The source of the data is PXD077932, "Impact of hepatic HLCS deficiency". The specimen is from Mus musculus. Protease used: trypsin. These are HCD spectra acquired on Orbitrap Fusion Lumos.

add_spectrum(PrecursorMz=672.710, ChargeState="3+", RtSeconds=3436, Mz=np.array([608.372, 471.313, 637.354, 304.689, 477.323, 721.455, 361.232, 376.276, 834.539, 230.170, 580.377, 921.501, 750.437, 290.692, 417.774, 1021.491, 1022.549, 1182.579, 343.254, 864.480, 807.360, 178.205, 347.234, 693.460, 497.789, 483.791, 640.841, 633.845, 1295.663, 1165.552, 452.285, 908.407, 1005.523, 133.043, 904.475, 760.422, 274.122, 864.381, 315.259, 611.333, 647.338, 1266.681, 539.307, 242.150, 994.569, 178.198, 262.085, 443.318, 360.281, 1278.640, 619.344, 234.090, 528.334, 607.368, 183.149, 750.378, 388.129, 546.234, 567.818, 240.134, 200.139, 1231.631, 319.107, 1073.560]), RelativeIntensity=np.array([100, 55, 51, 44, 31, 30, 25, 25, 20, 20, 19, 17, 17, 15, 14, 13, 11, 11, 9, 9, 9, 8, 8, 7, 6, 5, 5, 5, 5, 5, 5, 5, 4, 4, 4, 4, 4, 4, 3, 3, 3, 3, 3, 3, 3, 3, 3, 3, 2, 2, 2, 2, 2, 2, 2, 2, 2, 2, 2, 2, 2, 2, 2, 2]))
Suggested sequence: [+229.1629]-IQHILC[+57.0215]TGNLC[+57.0215]TK[+229.1629]
Certainty: confident, 99%
Formula: C81[13C]8H152N22[15N]2O24S2; Intensity explained: 83%; Organism: Mus musculus; Residues whose order the peaks leave open: none
Fragment ions:
  608.372 b3
  471.313 b2
  637.354 y3
  304.689 b3^2+
  477.323 y2
  721.455 b4
  361.232 b4^2+
  376.276 y1
  834.539 b5
  230.170 intact tag
  580.377 a3
  921.501 y6
  750.437 y4
  417.774 b5^2+
  1022.549 y7
  1182.579 y8
  343.254 b1
  864.480 y5
  693.460 a4
  497.789 b6^2+
  633.845 b9^2+
  1295.663 y9
  1165.552 y8-NH3
  1005.523 y7-NH3
  133.043 imm C(cam)
  904.475 y6-NH3
  274.122 internal LC[+57.0215]
  315.259 a1
  1266.681 b9
  539.307 b7-H2O^2+
  994.569 b6
  262.085 internal C[+57.0215]T
  443.318 a2
  1278.640 y9-NH3
  619.344 y3-H2O
  234.090 internal C[+57.0215]T-CO
  567.818 b8-H2O^2+
  319.107 internal C[+57.0215]TG